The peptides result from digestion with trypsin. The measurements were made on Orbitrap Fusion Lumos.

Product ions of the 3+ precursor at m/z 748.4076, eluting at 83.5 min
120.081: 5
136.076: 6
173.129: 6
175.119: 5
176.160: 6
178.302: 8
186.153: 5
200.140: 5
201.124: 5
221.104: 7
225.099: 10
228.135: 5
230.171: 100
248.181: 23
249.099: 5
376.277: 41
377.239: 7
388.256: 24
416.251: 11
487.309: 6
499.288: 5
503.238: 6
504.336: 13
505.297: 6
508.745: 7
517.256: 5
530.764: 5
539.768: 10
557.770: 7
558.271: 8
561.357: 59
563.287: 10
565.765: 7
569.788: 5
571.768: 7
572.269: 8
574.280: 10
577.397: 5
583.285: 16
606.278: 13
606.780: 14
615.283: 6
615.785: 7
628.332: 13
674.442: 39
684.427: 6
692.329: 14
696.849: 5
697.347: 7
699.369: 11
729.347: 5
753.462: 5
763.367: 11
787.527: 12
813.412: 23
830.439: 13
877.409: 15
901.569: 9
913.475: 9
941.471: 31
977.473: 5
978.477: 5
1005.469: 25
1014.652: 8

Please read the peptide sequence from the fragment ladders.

Precursor (3+) at m/z 748.4076: neutral mass 2242.201 Da.

Reading from the C-terminal end, the y series starts at water plus a proton (19.018):
y1 376.277: +357.259 = K(+229.16)
y2 504.336: +128.059 = Q
y3 561.357: +57.021 = G
y4 674.442: +113.085 = L/I
y5 787.527: +113.085 = L/I
y6 901.569: +114.042 = N
y7 1014.652: +113.083 = L/I
From the last y ion up to MH+: 1228.56 = a stretch of undetermined residues

b-ion ladder, read starting at the N-terminus, from a single proton (1.007):
b1 416.251: +415.244 = W with the terminal +229.16
b2 563.287: +147.036 = M(+15.99)
b3 692.329: +129.042 = E
b4 763.367: +71.038 = A
b5 877.409: +114.042 = N
b6 1005.469: +128.060 = Q

Given the precursor mass, the b ion at 1005.469 and the y ion at 1014.652 break bonds that are 224.09 apart: a gap (could be H + S, in either order)

What the steps support is [+229.1629]-WM[+15.9949]EANQ<224.09>LNLLGQK[+229.1629]; they leave the rest open. Any L could be I.

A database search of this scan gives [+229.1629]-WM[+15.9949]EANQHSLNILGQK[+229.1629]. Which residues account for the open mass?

224.09: HS, 224.091 by calculation
The peptide's calculated mass is 2242.193 Da.

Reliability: 99%
Peak assignments: y1 +K[+229.1629] = 376.277, y2 +Q = 504.336, y3 +G = 561.357, y4 +L = 674.442, y5 +I = 787.527, y6 +N = 901.569, y7 +L = 1014.652, b1 +[+229.1629]-W = 416.251, b2 +M[+15.9949] = 563.287, b3 +E = 692.329, b4 +A = 763.367, b5 +N = 877.409, b6 +Q = 1005.469, b7²⁺ +H = 571.768, b8²⁺ +S = 615.283, y2-NH3 = 487.309, b2-CH4SO = 499.288, b3-CH4SO = 628.332, b4-CH4SO = 699.369, b5-CH4SO = 813.412, b6-CH4SO = 941.471, b8-H2O²⁺ = 606.278, a1 = 388.256, a6 = 977.473, internal SL-CO = 173.129, internal LN-CO = 200.140, internal SL = 201.124, internal HS = 225.099, internal LN = 228.135, tag ion = 230.171, b7²⁺ 13C = 572.269, b8-H2O²⁺ 13C = 606.780, b8²⁺ 13C = 615.785, a6 13C = 978.477